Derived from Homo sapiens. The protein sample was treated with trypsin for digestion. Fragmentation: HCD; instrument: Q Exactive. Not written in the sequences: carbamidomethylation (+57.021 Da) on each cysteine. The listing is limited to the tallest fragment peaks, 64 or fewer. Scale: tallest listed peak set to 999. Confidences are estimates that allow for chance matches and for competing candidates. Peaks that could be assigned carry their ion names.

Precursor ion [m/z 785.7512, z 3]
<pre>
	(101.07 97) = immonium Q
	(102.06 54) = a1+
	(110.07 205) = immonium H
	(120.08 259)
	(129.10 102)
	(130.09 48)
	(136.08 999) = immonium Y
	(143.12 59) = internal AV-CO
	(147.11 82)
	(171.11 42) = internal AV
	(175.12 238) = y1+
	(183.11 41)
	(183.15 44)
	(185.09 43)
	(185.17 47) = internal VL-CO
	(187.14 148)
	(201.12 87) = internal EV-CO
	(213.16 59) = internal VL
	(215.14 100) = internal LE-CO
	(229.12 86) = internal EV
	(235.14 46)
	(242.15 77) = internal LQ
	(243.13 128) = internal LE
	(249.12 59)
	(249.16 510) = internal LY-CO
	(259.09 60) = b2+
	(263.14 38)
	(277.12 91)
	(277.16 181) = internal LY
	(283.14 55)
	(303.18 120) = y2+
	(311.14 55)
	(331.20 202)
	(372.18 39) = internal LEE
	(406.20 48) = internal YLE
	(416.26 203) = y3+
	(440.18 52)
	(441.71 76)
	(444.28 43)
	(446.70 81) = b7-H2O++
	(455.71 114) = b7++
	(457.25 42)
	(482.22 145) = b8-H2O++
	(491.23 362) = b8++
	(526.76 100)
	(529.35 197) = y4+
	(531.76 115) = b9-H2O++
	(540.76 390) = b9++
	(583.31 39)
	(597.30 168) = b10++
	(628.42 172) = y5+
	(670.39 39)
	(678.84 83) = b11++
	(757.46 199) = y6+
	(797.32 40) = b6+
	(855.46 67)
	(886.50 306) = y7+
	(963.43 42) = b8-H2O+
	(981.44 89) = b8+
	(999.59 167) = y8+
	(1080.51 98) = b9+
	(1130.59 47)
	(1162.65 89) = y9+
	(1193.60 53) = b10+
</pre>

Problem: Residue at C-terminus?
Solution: R (arginine).

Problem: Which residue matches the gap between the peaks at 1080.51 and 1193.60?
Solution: The two peaks differ by 113.09; this matches leucine or isoleucine (L/I), residue mass 113.08.

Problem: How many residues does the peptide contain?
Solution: 19 residues in total.

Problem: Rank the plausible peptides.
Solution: EEYHTHLAVLYLEEVLLQR - very high

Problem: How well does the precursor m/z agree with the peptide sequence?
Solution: theoretical_mz=785.7496; error=+2.0 ppm.

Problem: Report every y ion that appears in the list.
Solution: y1, y2, y3, y4, y5, y6, y7, y8 and y9.

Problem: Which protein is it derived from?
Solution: Transforming growth factor-beta receptor-associated protein 1 (TGFBRAP1, Q8WUH2), residues 606 to 624.